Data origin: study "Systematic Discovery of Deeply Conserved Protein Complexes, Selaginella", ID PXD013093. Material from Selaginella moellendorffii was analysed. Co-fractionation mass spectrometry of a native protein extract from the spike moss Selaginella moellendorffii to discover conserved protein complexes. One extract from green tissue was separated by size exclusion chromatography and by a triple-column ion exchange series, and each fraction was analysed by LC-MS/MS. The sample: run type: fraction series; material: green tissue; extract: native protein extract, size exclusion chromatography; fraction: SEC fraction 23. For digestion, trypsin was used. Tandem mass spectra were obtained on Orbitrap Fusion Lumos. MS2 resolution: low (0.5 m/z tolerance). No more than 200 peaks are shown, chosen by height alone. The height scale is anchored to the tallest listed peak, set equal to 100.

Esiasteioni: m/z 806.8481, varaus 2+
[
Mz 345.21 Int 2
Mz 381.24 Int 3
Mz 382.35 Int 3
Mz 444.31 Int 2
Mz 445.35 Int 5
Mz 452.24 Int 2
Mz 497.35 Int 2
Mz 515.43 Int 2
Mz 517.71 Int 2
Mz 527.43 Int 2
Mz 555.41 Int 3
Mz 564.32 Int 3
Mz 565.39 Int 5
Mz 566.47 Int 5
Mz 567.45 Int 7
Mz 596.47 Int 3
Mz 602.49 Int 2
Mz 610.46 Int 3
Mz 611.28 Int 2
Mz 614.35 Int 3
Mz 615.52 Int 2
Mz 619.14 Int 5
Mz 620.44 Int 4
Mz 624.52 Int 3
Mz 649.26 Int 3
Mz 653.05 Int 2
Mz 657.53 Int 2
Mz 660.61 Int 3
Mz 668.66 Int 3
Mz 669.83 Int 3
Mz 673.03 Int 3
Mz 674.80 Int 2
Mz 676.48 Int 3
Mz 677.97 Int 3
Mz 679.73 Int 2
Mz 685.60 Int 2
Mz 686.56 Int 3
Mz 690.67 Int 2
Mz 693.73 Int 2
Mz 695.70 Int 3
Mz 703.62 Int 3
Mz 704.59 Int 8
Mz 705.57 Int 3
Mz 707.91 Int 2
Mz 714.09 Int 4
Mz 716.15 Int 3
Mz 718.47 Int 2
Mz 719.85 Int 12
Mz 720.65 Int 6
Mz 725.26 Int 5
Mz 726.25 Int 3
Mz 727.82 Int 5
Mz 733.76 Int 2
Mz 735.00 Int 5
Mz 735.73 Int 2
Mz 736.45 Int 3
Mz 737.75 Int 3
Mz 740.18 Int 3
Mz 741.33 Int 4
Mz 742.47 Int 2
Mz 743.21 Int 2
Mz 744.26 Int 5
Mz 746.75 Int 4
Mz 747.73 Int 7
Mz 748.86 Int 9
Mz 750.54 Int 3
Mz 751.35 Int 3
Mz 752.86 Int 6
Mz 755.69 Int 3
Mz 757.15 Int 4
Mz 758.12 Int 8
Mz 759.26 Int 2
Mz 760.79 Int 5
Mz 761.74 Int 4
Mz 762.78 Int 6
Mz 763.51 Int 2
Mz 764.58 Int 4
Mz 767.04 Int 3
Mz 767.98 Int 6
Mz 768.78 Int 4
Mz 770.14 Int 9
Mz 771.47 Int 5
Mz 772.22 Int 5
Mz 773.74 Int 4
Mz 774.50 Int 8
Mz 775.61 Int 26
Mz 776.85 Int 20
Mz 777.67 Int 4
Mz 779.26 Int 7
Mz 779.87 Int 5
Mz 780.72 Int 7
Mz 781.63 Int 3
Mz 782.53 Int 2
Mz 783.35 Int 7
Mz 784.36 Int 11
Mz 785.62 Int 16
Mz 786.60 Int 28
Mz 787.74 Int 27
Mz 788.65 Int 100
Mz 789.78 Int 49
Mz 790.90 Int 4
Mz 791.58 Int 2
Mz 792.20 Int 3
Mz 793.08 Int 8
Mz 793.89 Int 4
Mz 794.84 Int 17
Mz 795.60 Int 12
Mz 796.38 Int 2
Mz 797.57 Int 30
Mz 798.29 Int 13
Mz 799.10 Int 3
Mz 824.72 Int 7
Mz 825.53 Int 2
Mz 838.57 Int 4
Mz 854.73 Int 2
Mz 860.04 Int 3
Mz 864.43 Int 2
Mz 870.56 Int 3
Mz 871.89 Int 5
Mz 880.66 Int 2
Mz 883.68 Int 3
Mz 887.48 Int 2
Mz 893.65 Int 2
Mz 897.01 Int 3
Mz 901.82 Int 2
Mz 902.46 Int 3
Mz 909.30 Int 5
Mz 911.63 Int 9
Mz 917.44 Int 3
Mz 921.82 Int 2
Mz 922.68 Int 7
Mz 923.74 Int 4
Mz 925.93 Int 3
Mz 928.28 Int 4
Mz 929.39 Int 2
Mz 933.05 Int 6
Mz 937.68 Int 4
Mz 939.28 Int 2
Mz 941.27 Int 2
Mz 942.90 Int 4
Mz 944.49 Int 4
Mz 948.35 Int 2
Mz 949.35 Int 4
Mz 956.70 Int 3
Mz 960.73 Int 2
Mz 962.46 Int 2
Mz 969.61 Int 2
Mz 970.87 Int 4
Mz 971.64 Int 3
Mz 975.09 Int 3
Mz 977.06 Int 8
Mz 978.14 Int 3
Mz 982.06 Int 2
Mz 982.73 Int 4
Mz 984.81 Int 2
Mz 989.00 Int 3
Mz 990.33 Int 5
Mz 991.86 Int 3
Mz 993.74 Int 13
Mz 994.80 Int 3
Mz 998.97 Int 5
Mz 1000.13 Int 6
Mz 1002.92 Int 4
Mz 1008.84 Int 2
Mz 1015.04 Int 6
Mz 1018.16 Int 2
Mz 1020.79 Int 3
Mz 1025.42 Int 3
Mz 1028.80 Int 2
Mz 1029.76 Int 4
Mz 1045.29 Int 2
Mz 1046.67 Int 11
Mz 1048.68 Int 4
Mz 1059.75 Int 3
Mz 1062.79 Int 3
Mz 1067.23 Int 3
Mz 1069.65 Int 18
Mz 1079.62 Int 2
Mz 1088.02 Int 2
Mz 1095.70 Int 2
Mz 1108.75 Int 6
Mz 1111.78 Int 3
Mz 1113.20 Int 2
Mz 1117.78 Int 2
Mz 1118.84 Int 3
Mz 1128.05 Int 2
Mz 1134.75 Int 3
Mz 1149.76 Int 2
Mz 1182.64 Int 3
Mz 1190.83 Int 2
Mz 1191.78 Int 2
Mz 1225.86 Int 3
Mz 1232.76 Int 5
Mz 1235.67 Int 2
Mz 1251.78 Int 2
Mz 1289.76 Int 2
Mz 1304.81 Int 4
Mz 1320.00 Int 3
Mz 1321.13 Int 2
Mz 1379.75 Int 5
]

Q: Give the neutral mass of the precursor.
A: In daltons, 1611.682, from (m/z − 1.00728) × 2.

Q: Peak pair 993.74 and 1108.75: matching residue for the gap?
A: That is a gap of 115.01, so it matches aspartate (D) (residue mass 115.03).

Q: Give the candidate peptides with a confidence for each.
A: {"SSSDQDAFAHADFSK": 0.99}

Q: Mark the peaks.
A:
775.61 → y7
993.74 → y9
798.29 → precursor-H2O(2+)
1046.67 → b10
704.59 → y6
567.45 → y5
922.68 → y8
1108.75 → y10
1232.76 → b12
1379.75 → b13
923.74 → y8 M+1
838.57 → b8
620.44 → b6
994.80 → y9 M+1
705.57 → y6 M+1

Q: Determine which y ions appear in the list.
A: y5, y6, y7, y8, y9 and y10.

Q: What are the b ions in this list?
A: b6, b8, b10, b12 and b13.